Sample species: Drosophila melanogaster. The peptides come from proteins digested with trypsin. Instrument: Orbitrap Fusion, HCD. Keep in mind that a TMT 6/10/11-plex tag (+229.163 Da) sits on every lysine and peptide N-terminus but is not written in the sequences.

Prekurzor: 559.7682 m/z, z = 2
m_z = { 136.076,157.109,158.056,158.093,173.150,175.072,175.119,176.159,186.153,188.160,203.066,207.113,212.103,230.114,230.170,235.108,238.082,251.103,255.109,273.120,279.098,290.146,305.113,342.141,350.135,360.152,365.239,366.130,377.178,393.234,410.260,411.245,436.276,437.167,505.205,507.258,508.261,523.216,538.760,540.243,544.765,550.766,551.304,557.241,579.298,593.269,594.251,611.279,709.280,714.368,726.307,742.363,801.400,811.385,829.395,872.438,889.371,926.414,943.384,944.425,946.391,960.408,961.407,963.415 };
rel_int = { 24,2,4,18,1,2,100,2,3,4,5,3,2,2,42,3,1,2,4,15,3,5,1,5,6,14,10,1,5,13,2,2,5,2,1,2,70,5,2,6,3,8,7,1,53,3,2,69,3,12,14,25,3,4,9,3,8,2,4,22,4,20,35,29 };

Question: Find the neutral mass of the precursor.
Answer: By the relation M = (m/z − 1.00728) × 2, M is 1117.522 Da.

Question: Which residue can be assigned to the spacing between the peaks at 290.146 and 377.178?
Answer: The residue mass of serine (S) is 87.032, which matches the gap of 87.032.

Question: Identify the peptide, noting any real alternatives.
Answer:
- YDAYSDR	very high

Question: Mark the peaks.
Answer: [(136.076, "imm Y"), (157.109, "y1-H2O"), (158.093, "y1-NH3"), (175.072, "int SD-CO"), (175.119, "y1"), (203.066, "int SD"), (207.113, "int AY-CO"), (230.170, "intact tag"), (235.108, "int AY"), (251.103, "int YS"), (273.120, "y2-NH3"), (290.146, "y2"), (350.135, "int DAY"), (360.152, "y3-NH3"), (365.239, "a1"), (366.130, "int YSD"), (377.178, "y3"), (393.234, "b1"), (437.167, "int DAYS"), (508.261, "b2"), (523.216, "y4-NH3"), (540.243, "y4"), (550.766, "prec-H2O^2"), (551.304, "a3"), (579.298, "b3"), (593.269, "y5-H2O"), (594.251, "y5-NH3"), (611.279, "y5"), (709.280, "y6-NH3"), (714.368, "a4"), (726.307, "y6"), (742.363, "b4"), (801.400, "a5"), (811.385, "b5-H2O"), (829.395, "b5"), (926.414, "b6-H2O"), (944.425, "b6")]

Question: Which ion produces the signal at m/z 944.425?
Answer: m/z: 944.425 | Ion: b6 | Description: the first 6 residues (YDAYSD), charge 1+